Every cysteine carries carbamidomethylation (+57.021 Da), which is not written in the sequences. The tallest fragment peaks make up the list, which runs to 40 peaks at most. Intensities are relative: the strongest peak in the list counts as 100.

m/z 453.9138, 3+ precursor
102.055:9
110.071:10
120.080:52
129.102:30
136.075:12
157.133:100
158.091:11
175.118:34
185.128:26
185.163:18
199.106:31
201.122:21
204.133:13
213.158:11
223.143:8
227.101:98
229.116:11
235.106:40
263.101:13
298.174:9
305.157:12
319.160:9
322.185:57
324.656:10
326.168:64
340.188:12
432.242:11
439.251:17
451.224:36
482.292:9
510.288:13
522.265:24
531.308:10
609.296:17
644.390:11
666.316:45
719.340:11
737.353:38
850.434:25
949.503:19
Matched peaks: y1 at 175.118, y2 at 322.185, y3 at 451.224, y4 at 522.265, y5 at 609.296, y6 at 666.316, y7 at 737.353, y8 at 850.434, y9 at 949.503, b2 at 185.128, b5 at 510.288, y1-NH3 at 158.091, y6-H2O^2 at 324.656, y7-H2O at 719.340, a2 at 157.133, a5 at 482.292, int(VL-CO) at 185.163, int(PE-CO) at 199.106, int(EV-CO) at 201.122, int(VL) at 213.158, int(PE) at 227.101, int(EV) at 229.116, int(PEV) at 326.168, int(LPEV) at 439.251, Imm-E at 102.055, Imm-F at 120.080
Suggested sequence: ALPEVLAGSAEFR (confidence 99%)
Mods: none
Formula: C61H98N16O19
Theoretical neutral mass: 1358.7194 Da
Mass error: +0.1 ppm
Bonds covered: 10 of 12
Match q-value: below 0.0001
Taxon: Phaeodactylum tricornutum

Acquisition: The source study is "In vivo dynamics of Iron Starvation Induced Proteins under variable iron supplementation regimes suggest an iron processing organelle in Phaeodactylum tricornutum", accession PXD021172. Species: Phaeodactylum tricornutum. Recorded for this sample: material: cells. Proteolytic enzyme: trypsin. The instrument in this experiment was Q Exactive Plus.